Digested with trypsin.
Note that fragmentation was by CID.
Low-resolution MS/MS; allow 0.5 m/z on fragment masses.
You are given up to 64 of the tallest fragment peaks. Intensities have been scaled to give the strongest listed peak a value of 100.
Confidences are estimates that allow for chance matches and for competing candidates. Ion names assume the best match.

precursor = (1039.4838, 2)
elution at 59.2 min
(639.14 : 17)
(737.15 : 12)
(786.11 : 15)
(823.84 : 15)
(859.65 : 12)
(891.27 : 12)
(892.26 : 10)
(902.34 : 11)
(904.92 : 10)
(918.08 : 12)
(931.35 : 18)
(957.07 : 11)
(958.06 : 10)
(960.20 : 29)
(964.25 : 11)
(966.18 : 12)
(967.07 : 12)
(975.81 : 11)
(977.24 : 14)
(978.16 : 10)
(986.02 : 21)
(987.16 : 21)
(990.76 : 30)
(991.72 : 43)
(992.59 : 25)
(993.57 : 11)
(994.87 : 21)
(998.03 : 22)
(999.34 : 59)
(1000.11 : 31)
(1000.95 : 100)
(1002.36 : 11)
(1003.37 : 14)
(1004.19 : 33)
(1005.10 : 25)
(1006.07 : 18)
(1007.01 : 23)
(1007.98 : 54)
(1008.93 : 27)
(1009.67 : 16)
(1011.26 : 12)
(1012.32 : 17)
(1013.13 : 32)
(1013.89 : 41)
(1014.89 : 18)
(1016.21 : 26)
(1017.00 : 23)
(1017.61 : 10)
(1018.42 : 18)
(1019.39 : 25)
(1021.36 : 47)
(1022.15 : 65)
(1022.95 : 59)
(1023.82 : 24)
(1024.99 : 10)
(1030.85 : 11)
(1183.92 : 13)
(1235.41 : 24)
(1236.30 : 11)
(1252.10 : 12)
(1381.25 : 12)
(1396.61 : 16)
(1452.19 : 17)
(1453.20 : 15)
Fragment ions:
| m/z | ion |
|---|---|
| 639.14 | y5+ |
| 1004.19 | y8+ +M(ox)AF |
| 904.92 | y15++ |
| 1005.10 | y8+ isotope |
Best hit: VGINEIAETM(ox)M(ox)AFNTNYK [0.90]
Formula: C89H140N22O31S2 | Calculated mass: 2076.9496 Da | Bond coverage: 3 of 17 | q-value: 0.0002